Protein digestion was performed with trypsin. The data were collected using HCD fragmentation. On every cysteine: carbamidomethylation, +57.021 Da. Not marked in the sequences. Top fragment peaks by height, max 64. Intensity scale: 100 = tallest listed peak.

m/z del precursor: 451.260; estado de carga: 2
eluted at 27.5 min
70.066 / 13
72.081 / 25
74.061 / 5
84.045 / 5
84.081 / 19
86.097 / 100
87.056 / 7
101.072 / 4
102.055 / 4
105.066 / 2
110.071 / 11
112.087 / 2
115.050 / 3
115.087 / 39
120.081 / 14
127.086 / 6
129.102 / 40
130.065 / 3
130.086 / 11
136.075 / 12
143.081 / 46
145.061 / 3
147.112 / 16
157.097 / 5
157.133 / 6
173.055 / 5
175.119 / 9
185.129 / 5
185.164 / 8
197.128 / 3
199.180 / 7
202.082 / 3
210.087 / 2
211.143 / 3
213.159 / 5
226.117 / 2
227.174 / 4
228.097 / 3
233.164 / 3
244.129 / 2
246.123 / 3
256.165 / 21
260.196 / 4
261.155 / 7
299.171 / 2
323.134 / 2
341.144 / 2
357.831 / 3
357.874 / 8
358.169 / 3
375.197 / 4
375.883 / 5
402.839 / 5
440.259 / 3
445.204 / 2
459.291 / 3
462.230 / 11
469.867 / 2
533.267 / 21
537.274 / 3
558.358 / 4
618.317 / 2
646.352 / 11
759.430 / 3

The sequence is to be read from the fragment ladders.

The precursor ion (m/z 451.260, charge 2+) has a neutral mass of 900.505 Da.

y fragments, read from the C-terminus, starting with one water and one proton (19.018):
y1 147.112: +128.094 = K
y2 261.155: +114.043 = N
y3 375.197: +114.042 = N
y4 462.230: +87.033 = S
y5 533.267: +71.037 = A
y6 646.352: +113.085 = L/I
y7 759.430: +113.078 = L/I
Step from the last y ion to MH+: 142.08 = maybe A + A

We read the b series from the N-terminus, starting from a proton (1.007):
b 143.081: +142.074 = maybe A + A
b 256.165: +113.084 = L/I

Putting the steps together: <gap 142.074>LLASNNK. This is not a full sequence. Leu and Ile weigh the same, so both are written L.

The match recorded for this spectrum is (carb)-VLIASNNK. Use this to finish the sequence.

142.074 = (carb)-V (calculated 142.074)
Peptide mass: 900.503 Da (calculated).

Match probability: 0.99
Peak annotations:
72.081  imm V
84.081  imm K-NH3
86.097  imm L/I
87.056  imm N
115.087  a1
129.102  y1-H2O
130.086  y1-NH3
143.081  b1
147.112  y1
157.133  IA-CO internal
185.129  IA internal
199.180  LI-CO internal
202.082  SN internal
227.174  LI internal
244.129  y2-NH3
256.165  b2
261.155  y2
358.169  y3-NH3
375.197  y3
445.204  y4-NH3
462.230  y4
533.267  y5
646.352  y6
759.430  y7